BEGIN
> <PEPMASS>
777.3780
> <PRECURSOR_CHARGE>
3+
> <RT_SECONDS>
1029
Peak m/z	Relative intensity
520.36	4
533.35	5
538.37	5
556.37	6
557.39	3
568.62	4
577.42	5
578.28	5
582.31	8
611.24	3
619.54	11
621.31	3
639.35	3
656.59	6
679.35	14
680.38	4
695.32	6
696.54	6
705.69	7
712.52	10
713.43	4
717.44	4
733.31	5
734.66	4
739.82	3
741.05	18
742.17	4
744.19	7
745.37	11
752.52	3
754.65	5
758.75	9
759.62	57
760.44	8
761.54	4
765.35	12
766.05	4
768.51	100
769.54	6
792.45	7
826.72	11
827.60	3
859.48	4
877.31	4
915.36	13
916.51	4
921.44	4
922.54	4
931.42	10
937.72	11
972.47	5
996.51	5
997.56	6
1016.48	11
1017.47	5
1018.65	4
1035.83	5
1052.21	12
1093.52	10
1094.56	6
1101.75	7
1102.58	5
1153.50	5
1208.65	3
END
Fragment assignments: 679.35 y6, 1052.21 y19^2, 826.72 b15^2, 619.54 b11^2, 937.72 y17^2, 1093.52 y10, 792.45 y7, 1094.56 y10+i, 578.28 y5, 680.38 y6+i, 921.44 y8, 1208.65 y11
Suggested sequence: KVTKPHLC[Carbamidomethyl]SADGDEITMANSR (90%)
Elemental formula: C95H160N30O34S2 | Precursor mass error: -1.4 ppm | Intensity explained: 18% | Bonds covered: 8 of 20 | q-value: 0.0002 | Species: Rattus norvegicus | Measured neutral mass: 2329.112 Da | Residues the ladder does not order: K1-V2, T3-K4, P5-A10, G12-D13, M17-R21

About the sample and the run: Species of origin: Rattus norvegicus. Sample conditions: strain: Brown Norway; material: retina. The enzyme used for digestion was trypsin. The experiment used LTQ Orbitrap Velos as its mass spectrometer. Fragment masses are of low resolution, good to about 0.5 m/z.